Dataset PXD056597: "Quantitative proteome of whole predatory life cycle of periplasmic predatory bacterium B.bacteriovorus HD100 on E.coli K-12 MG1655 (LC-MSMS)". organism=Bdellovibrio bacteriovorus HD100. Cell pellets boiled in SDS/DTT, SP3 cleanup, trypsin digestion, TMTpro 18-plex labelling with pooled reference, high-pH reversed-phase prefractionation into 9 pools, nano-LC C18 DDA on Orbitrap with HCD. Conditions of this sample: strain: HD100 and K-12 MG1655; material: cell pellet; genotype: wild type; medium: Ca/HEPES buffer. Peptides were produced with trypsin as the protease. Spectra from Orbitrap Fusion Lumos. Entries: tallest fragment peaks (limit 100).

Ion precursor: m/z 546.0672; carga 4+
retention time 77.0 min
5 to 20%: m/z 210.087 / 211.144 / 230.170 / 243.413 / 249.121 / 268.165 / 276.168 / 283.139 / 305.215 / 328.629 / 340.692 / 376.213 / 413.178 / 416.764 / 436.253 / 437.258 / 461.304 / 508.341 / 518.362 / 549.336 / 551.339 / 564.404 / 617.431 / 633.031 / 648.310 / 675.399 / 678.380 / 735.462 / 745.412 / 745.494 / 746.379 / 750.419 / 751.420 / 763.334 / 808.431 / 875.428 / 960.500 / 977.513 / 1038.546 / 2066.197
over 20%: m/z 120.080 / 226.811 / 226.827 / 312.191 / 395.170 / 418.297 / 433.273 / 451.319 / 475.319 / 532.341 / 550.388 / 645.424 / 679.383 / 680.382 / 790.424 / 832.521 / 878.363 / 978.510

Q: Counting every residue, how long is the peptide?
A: 14 amino acid residues.

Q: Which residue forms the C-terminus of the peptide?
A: That is lysine (K).

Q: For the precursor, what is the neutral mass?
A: It comes to 2180.240 Da, via (m/z − 1.00728) × 4.

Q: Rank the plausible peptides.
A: (+304.21)-QLEDFTPLTPGQVK(+304.21)
Conf.: almost certain, 99%

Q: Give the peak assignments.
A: 120.080 is imm F, 283.139 is int(PGQ), 305.215 is cleaved tag, 312.191 is int(TPL), 416.764 is y5++, 433.273 is b1+, 451.319 is y1+, 518.362 is a2+, 550.388 is y2+, 675.399 is b3+, 735.462 is y4+, 745.412 is y11-NH3++, 790.424 is b4+, 832.521 is y5+, 1038.546 is b6+